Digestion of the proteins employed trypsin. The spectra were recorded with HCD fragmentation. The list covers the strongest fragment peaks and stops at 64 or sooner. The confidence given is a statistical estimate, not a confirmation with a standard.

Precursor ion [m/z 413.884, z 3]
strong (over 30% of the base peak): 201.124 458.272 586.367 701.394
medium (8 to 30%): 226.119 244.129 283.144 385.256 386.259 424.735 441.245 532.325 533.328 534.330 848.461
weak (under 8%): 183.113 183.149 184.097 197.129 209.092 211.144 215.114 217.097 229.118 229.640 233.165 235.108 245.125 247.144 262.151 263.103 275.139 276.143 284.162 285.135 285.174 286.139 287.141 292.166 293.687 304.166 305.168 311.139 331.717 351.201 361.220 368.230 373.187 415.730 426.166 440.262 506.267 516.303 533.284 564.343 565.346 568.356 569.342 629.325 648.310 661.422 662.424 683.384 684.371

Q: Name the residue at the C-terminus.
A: Arginine, R.

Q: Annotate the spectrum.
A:
262.151,y2
361.220,y3
458.272,y4
229.640,y4^2+
586.367,y5
293.687,y5^2+
701.394,y6
351.201,y6^2+
848.461,y7
424.735,y7^2+
506.267,y8^2+
229.118,b2
245.125,y2-17
440.262,y4-18
441.245,y4-17
568.356,y5-18
569.342,y5-17
285.174,y5-17^2+
683.384,y6-18
684.371,y6-17
415.730,y7-18^2+
201.124,a2
197.129,internal-PV
235.108,internal-FD-28
244.129,internal-DK
263.103,internal-FD
283.144,internal-YF-28
284.162,internal-PVS
311.139,internal-YF
426.166,internal-YFD

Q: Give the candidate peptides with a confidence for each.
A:
* DIYFDKPVSR - 99%

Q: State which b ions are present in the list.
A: b2.

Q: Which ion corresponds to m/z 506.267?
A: The peak at m/z 506.267 is the ion y8^2+, which here means the last 8 residues (YFDKPVSR), charge 2+.

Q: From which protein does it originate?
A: Lipoprotein (CT1178, Q8KD76), residues 229 to 238.